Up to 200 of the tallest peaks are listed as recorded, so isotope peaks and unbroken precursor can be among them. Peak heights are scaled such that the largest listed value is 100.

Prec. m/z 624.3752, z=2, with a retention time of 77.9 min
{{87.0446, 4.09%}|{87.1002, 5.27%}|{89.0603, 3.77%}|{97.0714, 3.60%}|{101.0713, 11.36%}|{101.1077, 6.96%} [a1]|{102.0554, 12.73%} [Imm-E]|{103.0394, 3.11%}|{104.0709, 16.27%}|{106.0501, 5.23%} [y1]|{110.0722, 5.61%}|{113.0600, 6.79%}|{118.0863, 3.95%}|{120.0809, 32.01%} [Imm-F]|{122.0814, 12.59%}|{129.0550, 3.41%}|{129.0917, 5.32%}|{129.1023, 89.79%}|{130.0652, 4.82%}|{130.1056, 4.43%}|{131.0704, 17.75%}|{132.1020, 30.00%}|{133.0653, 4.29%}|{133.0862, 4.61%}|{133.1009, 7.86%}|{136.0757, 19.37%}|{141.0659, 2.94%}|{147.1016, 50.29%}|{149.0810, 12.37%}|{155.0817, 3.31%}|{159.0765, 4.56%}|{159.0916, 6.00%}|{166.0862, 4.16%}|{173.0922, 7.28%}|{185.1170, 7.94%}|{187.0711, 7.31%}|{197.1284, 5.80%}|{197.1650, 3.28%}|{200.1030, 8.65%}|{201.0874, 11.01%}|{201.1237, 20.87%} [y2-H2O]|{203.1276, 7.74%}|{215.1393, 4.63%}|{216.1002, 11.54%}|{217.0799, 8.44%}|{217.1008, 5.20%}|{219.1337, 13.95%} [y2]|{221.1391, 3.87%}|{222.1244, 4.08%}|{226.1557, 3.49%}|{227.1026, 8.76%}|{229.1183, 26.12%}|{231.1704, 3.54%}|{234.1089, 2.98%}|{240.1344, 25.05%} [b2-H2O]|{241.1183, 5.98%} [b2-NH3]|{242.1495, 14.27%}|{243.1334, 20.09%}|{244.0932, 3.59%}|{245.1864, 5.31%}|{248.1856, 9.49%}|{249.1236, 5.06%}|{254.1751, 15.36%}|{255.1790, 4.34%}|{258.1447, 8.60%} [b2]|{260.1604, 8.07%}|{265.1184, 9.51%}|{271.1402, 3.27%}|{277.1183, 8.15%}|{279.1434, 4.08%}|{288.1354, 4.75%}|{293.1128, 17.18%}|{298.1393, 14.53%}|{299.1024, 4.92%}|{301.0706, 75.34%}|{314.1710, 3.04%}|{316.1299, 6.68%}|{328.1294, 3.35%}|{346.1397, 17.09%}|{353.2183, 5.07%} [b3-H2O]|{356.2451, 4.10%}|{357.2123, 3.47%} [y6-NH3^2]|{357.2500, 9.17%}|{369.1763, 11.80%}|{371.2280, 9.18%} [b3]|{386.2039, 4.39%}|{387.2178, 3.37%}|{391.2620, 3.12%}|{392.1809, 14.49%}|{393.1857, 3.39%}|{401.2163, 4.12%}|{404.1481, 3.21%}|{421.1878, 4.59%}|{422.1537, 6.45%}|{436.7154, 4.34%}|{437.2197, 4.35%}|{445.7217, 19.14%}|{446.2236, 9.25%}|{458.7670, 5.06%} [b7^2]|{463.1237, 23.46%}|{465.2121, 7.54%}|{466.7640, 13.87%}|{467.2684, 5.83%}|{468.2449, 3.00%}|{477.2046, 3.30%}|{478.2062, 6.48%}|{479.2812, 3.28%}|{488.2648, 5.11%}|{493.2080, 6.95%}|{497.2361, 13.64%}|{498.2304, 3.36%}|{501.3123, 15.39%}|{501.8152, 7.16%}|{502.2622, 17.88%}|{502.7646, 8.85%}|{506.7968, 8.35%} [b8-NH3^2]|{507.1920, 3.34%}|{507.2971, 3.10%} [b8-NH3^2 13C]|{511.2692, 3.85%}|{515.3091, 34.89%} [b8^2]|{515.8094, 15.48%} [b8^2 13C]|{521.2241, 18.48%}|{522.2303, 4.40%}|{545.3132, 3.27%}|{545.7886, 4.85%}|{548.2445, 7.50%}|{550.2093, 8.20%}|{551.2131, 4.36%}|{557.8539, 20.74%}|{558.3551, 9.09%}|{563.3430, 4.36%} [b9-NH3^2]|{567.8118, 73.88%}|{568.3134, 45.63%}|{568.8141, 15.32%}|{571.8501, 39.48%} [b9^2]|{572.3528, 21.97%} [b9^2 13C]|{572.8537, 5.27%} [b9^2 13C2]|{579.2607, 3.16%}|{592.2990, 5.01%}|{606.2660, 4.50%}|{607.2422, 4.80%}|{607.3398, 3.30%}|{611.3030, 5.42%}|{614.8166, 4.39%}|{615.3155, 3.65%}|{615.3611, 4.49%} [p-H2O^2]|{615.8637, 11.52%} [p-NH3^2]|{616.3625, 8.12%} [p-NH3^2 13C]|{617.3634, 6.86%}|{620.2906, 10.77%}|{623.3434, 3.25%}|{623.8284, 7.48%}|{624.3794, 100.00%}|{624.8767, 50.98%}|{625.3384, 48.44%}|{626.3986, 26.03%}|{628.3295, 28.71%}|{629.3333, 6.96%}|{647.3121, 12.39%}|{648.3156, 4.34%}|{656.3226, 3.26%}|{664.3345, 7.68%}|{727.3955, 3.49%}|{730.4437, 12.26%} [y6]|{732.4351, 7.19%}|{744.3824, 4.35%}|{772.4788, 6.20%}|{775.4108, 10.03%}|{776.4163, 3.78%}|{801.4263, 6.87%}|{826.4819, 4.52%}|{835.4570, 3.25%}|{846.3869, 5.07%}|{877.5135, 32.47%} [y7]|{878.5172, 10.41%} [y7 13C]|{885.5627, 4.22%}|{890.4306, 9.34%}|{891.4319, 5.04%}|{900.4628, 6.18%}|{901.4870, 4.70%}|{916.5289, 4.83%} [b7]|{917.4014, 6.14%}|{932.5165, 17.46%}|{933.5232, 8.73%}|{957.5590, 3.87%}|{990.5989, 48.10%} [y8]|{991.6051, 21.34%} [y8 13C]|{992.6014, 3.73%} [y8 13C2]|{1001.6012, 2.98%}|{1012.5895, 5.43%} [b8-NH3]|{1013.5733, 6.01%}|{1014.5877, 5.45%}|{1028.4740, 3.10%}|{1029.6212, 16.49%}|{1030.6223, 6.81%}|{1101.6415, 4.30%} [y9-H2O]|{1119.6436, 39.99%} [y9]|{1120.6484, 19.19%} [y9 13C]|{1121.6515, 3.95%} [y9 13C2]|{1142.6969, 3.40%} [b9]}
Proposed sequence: KEIFLRELIS 90%
Monoisotopic mass: 1246.7285 Da | Precursor error: +5.9 ppm | Share of listed intensity explained: 23% | Backbone bonds with an ion: 7 of 9 | Observed mass: 1246.736 Da | Residues whose order the peaks leave open: L5-E7

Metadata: The biological source of the sample is Homo sapiens. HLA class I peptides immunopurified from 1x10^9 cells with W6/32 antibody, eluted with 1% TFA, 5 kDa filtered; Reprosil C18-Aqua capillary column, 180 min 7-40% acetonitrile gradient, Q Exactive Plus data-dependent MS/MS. Protease treatment was omitted before the peptides were measured. The data were collected using HCD fragmentation.